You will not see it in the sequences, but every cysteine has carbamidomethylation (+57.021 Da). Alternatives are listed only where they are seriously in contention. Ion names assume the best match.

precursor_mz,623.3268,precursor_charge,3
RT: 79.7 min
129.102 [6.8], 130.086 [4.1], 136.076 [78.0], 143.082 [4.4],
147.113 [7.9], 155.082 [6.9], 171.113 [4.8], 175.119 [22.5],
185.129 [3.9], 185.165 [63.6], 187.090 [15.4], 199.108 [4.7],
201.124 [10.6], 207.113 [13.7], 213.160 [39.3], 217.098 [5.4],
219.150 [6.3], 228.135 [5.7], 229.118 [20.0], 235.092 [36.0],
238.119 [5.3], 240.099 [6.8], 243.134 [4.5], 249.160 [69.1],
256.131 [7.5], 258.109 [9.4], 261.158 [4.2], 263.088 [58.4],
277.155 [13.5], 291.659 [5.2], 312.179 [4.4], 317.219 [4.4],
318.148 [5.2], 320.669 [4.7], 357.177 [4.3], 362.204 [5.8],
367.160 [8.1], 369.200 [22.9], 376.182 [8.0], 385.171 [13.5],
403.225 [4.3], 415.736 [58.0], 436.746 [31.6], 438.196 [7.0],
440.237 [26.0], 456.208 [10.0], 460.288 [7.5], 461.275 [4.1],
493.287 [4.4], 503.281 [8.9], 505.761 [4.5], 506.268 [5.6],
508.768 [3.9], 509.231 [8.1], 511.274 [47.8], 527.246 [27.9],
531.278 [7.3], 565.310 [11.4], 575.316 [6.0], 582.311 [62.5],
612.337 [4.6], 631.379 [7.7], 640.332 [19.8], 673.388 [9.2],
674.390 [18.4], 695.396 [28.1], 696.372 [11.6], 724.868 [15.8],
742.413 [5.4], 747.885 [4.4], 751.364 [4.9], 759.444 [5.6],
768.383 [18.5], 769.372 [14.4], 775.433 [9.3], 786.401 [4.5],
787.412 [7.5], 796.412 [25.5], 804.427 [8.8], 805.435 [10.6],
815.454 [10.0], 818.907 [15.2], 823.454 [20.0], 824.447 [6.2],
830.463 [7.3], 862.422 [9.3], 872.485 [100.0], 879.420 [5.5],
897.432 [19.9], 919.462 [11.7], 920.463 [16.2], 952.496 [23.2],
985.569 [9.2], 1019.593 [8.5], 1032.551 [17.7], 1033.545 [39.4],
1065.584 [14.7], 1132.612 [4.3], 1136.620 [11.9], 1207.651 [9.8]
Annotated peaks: y1 175.119, y2 312.179, y3 369.200, y4 440.237, y5 511.274, y6 582.311, y6 2+ 291.659, y7 695.396, y8 823.454, y9 952.496, y10 1065.584, y11 1136.620, y12 1207.651, y15 2+ 747.885, y16 2+ 796.412, y16 3+ 531.278, b2 277.155, y16-H2O 2+ 787.412, a2 249.160, internal-PGT-H2O 238.119, internal-PGT 256.131, internal-YPG 318.148, internal-PGTE 385.171, internal-PGTEA 456.208, internal-PGTEAA 527.246, Y immonium 136.076
First choice: LYPGTEAALEQLAAAGHR
Match confidence: almost certain
Mods: none
Monoisotopic mass: 1866.9588 Da
Mass error: -0.1 ppm
Explained intensity: 37%
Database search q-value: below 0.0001
Measured neutral mass: 1866.959 Da
Order not shown by the fragments: L1-Y2, G4-E6
Looks chimeric with: IVLNMGIGEAVK [z=2] - y1 147.113, b2 213.160, y3 317.219, y5 503.281, y7 673.388, y8 804.427

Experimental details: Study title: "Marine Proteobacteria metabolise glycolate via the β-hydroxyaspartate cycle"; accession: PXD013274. Biological source: Paracoccus denitrificans PD1222. The study asks how marine Proteobacteria assimilate glyoxylate derived from glycolate, and proposes the β-hydroxyaspartate cycle. The proteome of Paracoccus denitrificans grown on glycolate was compared with growth on succinate, with four replicate cultures per carbon source. Sample conditions: strain: PD1222; material: cells; time: mid-exponential phase; extract: SDS lysate, tryptic peptides (SP3). Digestion enzyme: trypsin. Instrument = Q Exactive.